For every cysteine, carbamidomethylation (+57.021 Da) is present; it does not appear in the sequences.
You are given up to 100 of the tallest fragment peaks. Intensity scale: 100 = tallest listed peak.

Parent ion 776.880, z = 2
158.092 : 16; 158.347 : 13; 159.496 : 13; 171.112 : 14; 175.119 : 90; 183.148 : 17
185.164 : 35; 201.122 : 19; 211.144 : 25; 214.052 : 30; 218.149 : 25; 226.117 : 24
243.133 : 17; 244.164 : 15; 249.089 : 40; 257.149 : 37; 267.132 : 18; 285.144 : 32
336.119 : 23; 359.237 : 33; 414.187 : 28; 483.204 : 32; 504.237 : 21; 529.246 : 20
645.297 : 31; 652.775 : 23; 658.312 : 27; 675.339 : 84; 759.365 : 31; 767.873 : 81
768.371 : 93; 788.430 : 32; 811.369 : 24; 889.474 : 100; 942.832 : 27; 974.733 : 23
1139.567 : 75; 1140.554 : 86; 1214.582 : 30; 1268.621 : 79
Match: (+42.01)-LEESYTLNSDLAR
How sure: almost certain
Molecular formula: C66H105N17O26 | Calculated mass: 1551.7417 Da | Share of listed intensity explained: 58% | Protein's organism: Homo sapiens
Fragment assignments: 158.09: y1-NH3, 175.12: y1, 257.15: a2, 267.13: b2-H2O, 285.14: b2, 359.24: y3, 414.19: b3, 483.20: b4-H2O, 658.31: y6-NH3, 675.34: y6, 767.87: prec-H2O(2+), 768.37: prec-NH3(2+), 788.43: y7, 889.47: y8, 1139.57: y10, 1268.62: y11

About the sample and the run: Sample origin: Homo sapiens. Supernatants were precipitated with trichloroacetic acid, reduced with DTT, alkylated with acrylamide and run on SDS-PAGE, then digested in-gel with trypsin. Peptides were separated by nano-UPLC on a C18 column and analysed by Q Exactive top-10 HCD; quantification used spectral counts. Sample details: material: monocyte culture supernatant (secretome); method: SDS-PAGE in-gel digest, nanoLC-MS/MS Q Exactive HCD, label-free. Digestion of the proteins employed trypsin. MS/MS fragmentation: HCD.